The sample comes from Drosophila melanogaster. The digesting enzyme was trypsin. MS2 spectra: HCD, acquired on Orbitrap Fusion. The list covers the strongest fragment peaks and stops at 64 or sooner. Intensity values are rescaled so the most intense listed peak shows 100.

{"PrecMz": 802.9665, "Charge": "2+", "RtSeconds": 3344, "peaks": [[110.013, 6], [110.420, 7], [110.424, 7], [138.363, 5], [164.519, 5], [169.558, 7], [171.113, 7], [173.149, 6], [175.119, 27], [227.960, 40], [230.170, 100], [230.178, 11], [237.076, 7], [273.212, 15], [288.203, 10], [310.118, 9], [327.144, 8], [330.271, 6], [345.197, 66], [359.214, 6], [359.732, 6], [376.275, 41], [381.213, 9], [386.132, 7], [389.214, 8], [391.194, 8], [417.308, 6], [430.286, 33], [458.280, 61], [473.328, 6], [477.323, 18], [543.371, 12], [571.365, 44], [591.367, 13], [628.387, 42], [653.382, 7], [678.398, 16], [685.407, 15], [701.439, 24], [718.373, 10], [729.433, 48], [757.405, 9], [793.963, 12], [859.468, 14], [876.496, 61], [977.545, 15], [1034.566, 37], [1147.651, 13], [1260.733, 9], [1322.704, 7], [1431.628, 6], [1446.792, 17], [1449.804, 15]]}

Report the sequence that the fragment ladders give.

Taking the precursor at m/z 802.9665 with its charge of 2+, we get a neutral mass of 1603.918 Da.

y ions, from the C-terminus, starting at water plus a proton (19.018):
y1 376.275: +357.257 = K(+229.16)
y2 477.323: +101.048 = T
y3 591.367: +114.044 = N
y4 678.398: +87.031 = S
y6 876.496: +198.098 = possibly P + T (order not shown)
y7 977.545: +101.049 = T
y8 1034.566: +57.021 = G
y9 1147.651: +113.085 = L/I
y10 1260.733: +113.082 = L/I
From the last y ion up to MH+: 344.19 = D with the terminal +229.16

b series (read from the N-terminus; start 1.007, a proton):
b1 345.197: +344.190 = D with the terminal +229.16
b2 458.280: +113.083 = L/I
b3 571.365: +113.085 = L/I
b4 628.387: +57.022 = G
b5 729.433: +101.046 = T

That gives (tmt)-DLLGT[198.098]SNTK(tmt); these steps do not settle the rest. I and L are not distinguished.

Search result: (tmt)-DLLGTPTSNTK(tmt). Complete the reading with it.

PT weighs 198.100, for the gap of 198.098.
Calculated mass 1603.919 Da; observed 1603.918 Da.

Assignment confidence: almost certain
Explained peaks: 230.170 (whole tag); 345.197 (b(1)); 458.280 (b(2)); 876.496 (y(6)); 729.433 (b(5)); 571.365 (b(3)); 628.387 (b(4)); 376.275 (y(1)); 1034.566 (y(8)); 430.286 (a(2)); 701.439 (a(5)); 477.323 (y(2)); 678.398 (y(4)); 977.545 (y(7)); 859.468 (y(6)-NH3); 1147.651 (y(9)); 591.367 (y(3)); 543.371 (a(3)); 793.963 (prec-H2O++); 1260.733 (y(10)); 171.113 (int(LG))